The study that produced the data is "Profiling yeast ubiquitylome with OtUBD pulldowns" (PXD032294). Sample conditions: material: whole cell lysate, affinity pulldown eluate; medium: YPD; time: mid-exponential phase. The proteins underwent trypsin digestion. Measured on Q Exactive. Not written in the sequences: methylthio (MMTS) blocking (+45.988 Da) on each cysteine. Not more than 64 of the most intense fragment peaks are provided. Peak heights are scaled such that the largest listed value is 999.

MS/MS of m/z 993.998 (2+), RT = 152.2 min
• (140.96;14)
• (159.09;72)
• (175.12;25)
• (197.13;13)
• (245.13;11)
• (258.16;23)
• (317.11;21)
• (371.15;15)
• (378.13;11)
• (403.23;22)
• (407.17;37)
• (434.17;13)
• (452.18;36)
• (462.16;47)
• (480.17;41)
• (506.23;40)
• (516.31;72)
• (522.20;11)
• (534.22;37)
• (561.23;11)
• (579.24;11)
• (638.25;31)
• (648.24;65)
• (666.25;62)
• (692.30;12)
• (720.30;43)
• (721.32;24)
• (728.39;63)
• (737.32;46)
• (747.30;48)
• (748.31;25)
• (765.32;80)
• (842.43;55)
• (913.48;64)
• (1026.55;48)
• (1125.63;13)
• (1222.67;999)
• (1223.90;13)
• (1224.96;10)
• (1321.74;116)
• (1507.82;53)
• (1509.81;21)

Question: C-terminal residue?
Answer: R, arginine.

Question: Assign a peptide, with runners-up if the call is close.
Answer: GSDGYWVPVLANPDIVER
Confidence in the match: confident
Alternatives: none found

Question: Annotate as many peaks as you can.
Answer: 159.09 is imm. W | 175.12 is y1 | 197.13 is int. VP | 317.11 is b4 | 403.23 is y3 | 407.17 is int. GYW | 452.18 is a5 | 462.16 is b5-H2O | 480.17 is b5 | 516.31 is y4 | 522.20 is int. DGYW | 638.25 is a6 | 648.24 is b6-H2O | 666.25 is b6 | 728.39 is y6 | 747.30 is b7-H2O | 765.32 is b7 | 842.43 is y7 | 913.48 is y8 | 1026.55 is y9 | 1125.63 is y10 | 1222.67 is y11 | 1321.74 is y12 | 1507.82 is y13

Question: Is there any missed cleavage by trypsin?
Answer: No, none.